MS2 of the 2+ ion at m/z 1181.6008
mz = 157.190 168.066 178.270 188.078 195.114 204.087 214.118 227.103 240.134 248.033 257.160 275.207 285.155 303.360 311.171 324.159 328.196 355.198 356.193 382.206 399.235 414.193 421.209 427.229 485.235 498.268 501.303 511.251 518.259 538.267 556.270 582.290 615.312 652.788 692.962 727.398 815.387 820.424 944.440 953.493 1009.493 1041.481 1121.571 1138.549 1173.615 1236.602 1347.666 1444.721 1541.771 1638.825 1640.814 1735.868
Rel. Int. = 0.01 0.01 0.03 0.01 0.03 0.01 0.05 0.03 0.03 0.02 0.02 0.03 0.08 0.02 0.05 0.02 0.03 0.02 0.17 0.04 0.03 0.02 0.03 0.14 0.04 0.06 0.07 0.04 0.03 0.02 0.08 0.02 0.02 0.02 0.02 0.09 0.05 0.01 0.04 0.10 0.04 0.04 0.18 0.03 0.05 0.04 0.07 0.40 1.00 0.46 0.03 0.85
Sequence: AAAAAAAEPPPPPEPAPEPEPEKK
Probability correct: 0.99
Modifications: none; Monoisotopic mass: 2361.1852 Da; Share of listed intensity explained: 83%; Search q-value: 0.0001; Source protein: Uncharacterized protein (g.15511, A0A1B6GPT9)
Identified fragments: 195.114 = PP internal, 214.118 = b3, 227.103 = EP internal, 257.160 = a4, 275.207 = y2, 285.155 = b4, 328.196 = a5, 355.198 = PEK internal, 356.193 = b5, 399.235 = a6, 421.209 = EPPP internal, 427.229 = b6, 498.268 = b7, 501.303 = y4, 518.259 = PPPPE internal, 615.312 = PPPPPE internal, 727.398 = y6, 953.493 = y8, 1121.571 = y10, 1347.666 = y12, 1444.721 = y13, 1541.771 = y14, 1638.825 = y15, 1735.868 = y16

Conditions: Sample conditions: organism: Cuerna striata; material: spermatostyles (pooled from several males); extract: SDS-PAGE gel slice, in-gel tryptic digest; fraction: gel slice 2. Proteins were digested with trypsin. The mass spectrometer was Orbitrap Fusion Lumos.